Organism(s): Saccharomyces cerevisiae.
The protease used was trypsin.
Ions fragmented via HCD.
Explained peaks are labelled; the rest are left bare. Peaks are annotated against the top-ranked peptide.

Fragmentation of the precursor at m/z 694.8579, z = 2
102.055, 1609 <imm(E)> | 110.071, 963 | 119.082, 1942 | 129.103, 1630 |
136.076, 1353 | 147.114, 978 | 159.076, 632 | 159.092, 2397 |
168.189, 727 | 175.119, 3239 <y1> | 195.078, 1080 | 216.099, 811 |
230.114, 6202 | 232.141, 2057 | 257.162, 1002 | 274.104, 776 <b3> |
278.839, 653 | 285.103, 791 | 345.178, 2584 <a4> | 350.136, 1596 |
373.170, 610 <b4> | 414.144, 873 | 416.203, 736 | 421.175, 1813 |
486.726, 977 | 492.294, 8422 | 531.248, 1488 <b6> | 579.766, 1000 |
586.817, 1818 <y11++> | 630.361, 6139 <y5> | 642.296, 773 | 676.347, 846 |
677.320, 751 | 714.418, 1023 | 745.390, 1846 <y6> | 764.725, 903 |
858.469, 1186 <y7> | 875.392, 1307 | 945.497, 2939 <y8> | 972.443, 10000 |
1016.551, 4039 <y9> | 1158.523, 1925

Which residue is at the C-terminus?
R = arginine.

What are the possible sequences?
TN[Deamidated]GVASLDPTKER
Estimated confidence: 0.98